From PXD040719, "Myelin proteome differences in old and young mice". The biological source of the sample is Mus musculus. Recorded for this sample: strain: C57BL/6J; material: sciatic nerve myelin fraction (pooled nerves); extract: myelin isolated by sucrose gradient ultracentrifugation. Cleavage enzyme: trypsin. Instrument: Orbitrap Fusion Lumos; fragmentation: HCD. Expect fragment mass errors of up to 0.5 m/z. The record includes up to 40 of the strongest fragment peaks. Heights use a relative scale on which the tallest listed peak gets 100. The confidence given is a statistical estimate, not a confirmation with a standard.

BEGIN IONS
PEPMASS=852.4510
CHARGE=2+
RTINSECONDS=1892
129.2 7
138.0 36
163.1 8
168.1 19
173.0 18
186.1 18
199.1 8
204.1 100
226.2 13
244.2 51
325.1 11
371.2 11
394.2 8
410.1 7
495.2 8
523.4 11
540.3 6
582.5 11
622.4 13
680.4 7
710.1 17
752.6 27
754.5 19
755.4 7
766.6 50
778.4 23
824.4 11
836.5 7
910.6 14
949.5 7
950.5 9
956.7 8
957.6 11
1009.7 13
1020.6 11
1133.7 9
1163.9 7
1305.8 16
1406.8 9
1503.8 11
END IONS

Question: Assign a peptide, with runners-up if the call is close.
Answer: TVPTGDLALRPGTVSGY [0.99]

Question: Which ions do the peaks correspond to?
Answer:
752.6 → y15^2+
173.0 → a2
1305.8 → y13
1503.8 → y15
371.2 → a4
1020.6 → y10
1406.8 → y14
1133.7 → y11
680.4 → y7
949.5 → y9
836.5 → y8

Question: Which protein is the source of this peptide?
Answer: Periaxin (Prx, O55103), residues 99 to 115.